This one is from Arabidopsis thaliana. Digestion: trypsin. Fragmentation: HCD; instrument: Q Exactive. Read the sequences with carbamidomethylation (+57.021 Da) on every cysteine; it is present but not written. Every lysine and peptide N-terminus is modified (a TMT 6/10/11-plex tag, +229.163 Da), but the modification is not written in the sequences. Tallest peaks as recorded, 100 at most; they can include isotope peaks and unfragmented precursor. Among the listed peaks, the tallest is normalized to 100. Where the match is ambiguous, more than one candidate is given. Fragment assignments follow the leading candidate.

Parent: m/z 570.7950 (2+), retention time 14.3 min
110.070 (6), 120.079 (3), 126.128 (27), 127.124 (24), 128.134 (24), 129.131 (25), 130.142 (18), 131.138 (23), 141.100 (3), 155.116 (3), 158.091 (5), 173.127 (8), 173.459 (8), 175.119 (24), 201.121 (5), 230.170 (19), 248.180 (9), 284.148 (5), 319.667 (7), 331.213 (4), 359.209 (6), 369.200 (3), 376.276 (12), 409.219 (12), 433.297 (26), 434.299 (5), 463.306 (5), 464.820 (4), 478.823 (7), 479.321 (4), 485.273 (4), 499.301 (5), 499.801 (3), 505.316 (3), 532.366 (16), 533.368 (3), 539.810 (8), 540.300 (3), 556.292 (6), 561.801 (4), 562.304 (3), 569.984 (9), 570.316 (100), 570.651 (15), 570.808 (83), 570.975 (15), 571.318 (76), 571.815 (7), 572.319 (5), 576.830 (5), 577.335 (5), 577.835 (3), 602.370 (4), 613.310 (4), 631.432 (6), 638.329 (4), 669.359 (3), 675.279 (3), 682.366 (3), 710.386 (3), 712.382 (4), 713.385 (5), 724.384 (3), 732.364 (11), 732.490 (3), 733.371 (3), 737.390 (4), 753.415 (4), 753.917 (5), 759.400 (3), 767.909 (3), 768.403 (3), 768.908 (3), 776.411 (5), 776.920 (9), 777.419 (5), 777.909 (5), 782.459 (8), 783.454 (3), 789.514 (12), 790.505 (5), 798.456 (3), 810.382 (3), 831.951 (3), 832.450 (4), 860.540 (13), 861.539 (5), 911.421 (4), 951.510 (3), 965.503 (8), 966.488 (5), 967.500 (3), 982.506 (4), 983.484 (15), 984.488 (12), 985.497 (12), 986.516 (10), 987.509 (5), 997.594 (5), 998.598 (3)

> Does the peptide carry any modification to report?
No, there is none to report.

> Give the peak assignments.
175.119 -> y1, 409.219 -> y3, 810.382 -> y7, 331.213 -> b1, 732.364 -> b5, 966.488 -> b7, 158.091 -> y1-NH3, 561.801 -> p-H2O^2, 120.079 -> imm(F), 230.170 -> tag ion, 126.128 -> reporter, 127.124 -> reporter, 128.134 -> reporter, 129.131 -> reporter, 130.142 -> reporter, 131.138 -> reporter, 562.304 -> p-H2O^2 iso1, 733.371 -> b5 iso1, 967.500 -> b7 iso1

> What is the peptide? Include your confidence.
TSQADSFR (highly likely)

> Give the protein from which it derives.
Fimbrin-5 (FIM5, Q9FKI0), residues 533 to 540 (shared; other genes: 2).